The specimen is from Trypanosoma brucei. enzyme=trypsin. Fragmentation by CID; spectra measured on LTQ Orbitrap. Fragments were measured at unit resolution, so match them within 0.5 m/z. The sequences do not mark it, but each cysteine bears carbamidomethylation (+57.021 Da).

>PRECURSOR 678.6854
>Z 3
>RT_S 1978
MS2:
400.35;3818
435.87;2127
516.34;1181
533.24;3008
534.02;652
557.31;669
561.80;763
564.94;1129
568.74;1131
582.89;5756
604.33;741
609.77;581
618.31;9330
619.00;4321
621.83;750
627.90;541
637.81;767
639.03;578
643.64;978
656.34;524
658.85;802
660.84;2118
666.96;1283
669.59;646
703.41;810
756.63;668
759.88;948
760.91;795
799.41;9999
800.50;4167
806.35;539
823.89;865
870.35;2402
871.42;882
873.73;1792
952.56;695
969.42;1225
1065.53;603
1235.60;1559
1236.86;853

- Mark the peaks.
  {"y8 2+": 400.35, "y9 2+": 435.87, "y5": 516.34, "b9 2+": 533.24, "y12-NH3 2+ or y12-H2O 2+": 568.74, "b10 2+": 582.89, "b11 2+": 618.31, "b12 2+": 666.96, "b14 2+": 759.88, "y8": 799.41, "y8 iso1": 800.50, "b16 2+": 823.89, "y9 or y17 2+": 870.35, "b17 2+": 873.73, "b8": 952.56, "y10": 969.42, "b9": 1065.53, "b11": 1235.60}

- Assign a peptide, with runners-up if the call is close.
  {"M(ox)FDTKELAIVAPDAGAVNR": 0.99}

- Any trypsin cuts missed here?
  Total missed: 1 (after K5).